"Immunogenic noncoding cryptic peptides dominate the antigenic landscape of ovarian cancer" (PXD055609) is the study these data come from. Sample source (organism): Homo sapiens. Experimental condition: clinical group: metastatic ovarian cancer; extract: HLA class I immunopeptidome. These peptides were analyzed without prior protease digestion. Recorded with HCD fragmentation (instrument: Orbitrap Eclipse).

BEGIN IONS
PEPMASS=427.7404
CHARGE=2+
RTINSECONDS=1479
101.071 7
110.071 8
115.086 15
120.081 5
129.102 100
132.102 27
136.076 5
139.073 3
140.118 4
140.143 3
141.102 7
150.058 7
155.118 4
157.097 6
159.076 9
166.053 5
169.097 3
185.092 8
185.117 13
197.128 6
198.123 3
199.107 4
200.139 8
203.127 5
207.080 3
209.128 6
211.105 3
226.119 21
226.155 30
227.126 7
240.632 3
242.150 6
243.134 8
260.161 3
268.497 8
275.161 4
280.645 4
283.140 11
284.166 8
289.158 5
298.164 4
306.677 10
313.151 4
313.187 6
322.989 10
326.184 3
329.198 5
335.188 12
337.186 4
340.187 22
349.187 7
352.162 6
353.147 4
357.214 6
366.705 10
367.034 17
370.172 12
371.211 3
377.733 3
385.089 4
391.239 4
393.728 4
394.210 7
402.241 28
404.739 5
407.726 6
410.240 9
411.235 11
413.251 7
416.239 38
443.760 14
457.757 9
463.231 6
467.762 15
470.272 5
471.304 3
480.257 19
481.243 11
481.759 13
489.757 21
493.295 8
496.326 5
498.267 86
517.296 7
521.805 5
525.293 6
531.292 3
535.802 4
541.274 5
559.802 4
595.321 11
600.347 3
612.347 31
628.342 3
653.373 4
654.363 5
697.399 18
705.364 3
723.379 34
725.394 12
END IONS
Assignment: KPGQSPQL
Estimated probability: 0.99
Mods: none | Molecular formula: C37H63N11O12 | Calculated mass: 853.4658 Da | Precursor mass error: +0.6 ppm | Order not fixed by the main ion series: K1-P2, G3-Q4
Fragment assignments: 132.102 -> y1 | 260.161 -> y2 | 357.214 -> y3 | 226.155 -> b2 | 411.235 -> b4 | 498.267 -> b5 | 595.321 -> b6 | 298.164 -> b6++ | 723.379 -> b7 | 242.150 -> y2-H2O | 243.134 -> y2-NH3 | 340.187 -> y3-NH3 | 209.128 -> b2-NH3 | 394.210 -> b4-NH3 | 480.257 -> b5-H2O | 481.243 -> b5-NH3 | 240.632 -> b5-H2O++ | 289.158 -> b6-H2O++ | 705.364 -> b7-H2O | 470.272 -> a5 | 283.140 -> internal-PGQ | 313.151 -> internal-QSP | 370.172 -> internal-PGQS | 101.071 -> imm Q